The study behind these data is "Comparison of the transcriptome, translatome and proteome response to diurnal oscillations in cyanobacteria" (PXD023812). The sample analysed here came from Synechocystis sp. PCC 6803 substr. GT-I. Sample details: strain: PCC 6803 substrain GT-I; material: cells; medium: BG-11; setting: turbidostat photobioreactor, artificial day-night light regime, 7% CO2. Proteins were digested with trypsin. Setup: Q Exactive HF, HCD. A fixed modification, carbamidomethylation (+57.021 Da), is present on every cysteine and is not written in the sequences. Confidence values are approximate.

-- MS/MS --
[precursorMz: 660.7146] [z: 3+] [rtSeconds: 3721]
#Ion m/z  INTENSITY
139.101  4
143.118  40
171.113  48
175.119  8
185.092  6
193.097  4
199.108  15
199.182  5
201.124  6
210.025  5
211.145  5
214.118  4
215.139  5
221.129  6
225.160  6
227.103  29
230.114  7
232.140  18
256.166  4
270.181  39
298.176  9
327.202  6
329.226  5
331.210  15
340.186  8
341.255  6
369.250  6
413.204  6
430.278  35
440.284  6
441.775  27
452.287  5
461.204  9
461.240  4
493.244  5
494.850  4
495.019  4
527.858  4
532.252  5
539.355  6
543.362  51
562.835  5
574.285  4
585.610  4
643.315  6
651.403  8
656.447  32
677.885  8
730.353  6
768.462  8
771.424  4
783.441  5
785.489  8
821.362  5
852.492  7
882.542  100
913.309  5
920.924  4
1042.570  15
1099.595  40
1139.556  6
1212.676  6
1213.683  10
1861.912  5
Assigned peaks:
  882.542 y8
  543.362 y5
  171.113 b2
  1099.595 y10
  143.118 a2
  270.181 b3
  430.278 y4
  656.447 y6
  227.103 internal PE
  441.775 y8 2+
  232.140 y2
  1042.570 y9
  199.108 internal PE-CO
  331.210 y3
  785.489 y7
  340.186 internal PEI
  175.119 y1
  768.462 b8
  230.114 internal TQ
  539.355 b6
  1212.676 y11
  369.250 b4
  341.255 a4
  215.139 internal LT
  256.166 internal VVG
Peptide candidates:
* AVVVGLTQLGCPEIIVVGR (confident)
PTMs: only the fixed ones
Monoisotopic mass: 1979.1238 Da
Precursor error: -0.9 ppm
Intensity explained: 73%
Backbone bonds with an ion: 15 of 18
Protein match: Shikimate dehydrogenase (NADP(+)) (aroE, P74591)
Measured neutral mass: 1979.122 Da